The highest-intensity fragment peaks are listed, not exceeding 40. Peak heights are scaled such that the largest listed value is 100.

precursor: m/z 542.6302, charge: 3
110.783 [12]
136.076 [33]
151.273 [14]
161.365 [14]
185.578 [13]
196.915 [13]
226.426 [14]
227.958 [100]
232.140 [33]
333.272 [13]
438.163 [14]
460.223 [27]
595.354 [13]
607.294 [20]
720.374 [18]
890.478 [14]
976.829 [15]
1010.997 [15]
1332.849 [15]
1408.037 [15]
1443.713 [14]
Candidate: (tmt)-DDFIAVYLLDGR
Estimated confidence: 0.90
Runners-up: none
Mods: a TMT 6/10/11-plex tag on the N-terminus; Theoretical neutral mass: 1624.8664 Da; Precursor error: +1.5 ppm; Explained intensity: 33%; Stretches of unproven order: D1-D2, A5-V6, Y7-D10, G11-R12
Marked peaks:
imm(Y)	136.08
y2	232.14
b2	460.22
b3	607.29
b4	720.37
b6	890.48

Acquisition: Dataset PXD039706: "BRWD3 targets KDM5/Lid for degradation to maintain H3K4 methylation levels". The biological source of the sample is Drosophila melanogaster. Sample conditions: material: embryos; time: 18-24 h after egg laying; extract: anti-HA immunoprecipitation; mixed conditions: BRWD3-HA IP and Oregon-R control IP, 3 replicates each. Peptides were generated by digestion with trypsin. Instrument: Orbitrap Fusion; fragmentation: HCD.